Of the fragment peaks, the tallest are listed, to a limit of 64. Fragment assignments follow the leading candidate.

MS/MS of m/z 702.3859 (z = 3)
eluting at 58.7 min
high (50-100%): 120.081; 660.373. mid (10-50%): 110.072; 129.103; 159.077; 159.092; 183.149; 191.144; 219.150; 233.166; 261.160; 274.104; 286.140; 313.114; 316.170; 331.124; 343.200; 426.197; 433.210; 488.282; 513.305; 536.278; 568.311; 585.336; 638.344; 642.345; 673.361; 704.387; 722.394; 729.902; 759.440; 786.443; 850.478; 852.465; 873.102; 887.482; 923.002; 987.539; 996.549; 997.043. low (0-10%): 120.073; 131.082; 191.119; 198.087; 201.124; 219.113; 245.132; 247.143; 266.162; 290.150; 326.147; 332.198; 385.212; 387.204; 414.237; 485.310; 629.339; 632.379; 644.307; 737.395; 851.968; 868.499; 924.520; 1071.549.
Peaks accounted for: y4 = 488.282, y5 = 585.336, y6 = 722.394, y8 = 987.539, y11++ = 673.361, y12++ = 729.902, y13++ = 786.443, y14++ = 851.968, y15++ = 887.482, y16++ = 923.002, b2 = 261.160, b3 = 332.198, y1-H2O = 129.103, y5-NH3 = 568.311, a2 = 233.166, internal FA-CO = 191.119, internal FA = 219.113, internal ML = 245.132, internal HK = 266.162, internal FAA = 290.150, internal AML = 316.170, internal PNN = 326.147, internal AAML = 387.204, H immonium = 110.072, F immonium = 120.081, W immonium = 159.092
Top hit: LFAAMLLAWTHKHPNNLK
Probability correct: 99%
Modified residues: none | Chemical formula: C99H153N27O22S | Calculated monoisotopic mass: 2104.1404 Da | Bonds covered: 10 of 17 | Species: Homo sapiens | Residues the ladder does not order: L1-F2, A8-T10, H11-K12, N15-K18

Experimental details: The sample was sourced from Homo sapiens. Fragmentation was carried out by HCD.